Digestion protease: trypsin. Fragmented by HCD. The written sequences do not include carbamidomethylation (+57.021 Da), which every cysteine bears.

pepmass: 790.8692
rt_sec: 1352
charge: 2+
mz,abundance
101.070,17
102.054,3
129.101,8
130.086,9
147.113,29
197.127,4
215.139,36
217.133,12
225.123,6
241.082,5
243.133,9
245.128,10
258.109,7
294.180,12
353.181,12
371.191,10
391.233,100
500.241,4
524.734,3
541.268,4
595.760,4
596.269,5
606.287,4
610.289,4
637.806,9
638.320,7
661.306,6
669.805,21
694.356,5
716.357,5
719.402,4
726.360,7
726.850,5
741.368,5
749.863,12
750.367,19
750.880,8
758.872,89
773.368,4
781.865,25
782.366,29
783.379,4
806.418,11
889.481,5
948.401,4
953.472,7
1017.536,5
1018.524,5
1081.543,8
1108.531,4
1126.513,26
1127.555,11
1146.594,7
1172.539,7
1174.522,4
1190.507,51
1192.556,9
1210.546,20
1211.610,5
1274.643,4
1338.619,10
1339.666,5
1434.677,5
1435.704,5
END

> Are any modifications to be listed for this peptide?
Yep: oxidation on M6.

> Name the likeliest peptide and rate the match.
ELQEQM[+15.9949]SRGDPFK
Estimated confidence: secure, 99%

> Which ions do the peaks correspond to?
{"Q immonium": 101.070, "a_1": 102.054, "y_1-H2O": 129.101, "y_1-NH3": 130.086, "y_1": 147.113, "a_2": 215.139, "int PF-CO": 217.133, "b_2-H2O": 225.123, "b_2": 243.133, "int PF": 245.128, "int QE": 258.109, "y_2": 294.180, "b_3-H2O": 353.181, "b_3": 371.191, "y_3": 391.233, "b_4": 500.241, "y_9^2": 541.268, "b_10^2": 595.760, "b_5-H2O": 610.289, "y_11-CH4SO^2": 637.806, "y_11-NH3^2": 661.306, "y_11^2": 669.805, "y_12^2": 726.360, "p-CH4SO^2": 758.872, "p-H2O^2": 781.865, "p-NH3^2": 782.366, "y_7": 806.418, "b_10-CH4SO": 1126.513, "b_10": 1190.507, "y_10-H2O": 1192.556, "y_10": 1210.546, "y_11": 1338.619, "y_12-NH3": 1434.677}

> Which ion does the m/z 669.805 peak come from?
m/z 669.805 is y_11^2: the last 11 residues (QEQMSRGDPFK), charge 2+.

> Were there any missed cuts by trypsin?
Uncut after R8; total 1.

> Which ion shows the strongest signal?
At m/z 391.233: y_3, corresponding to the last 3 residues (PFK), charge 1+.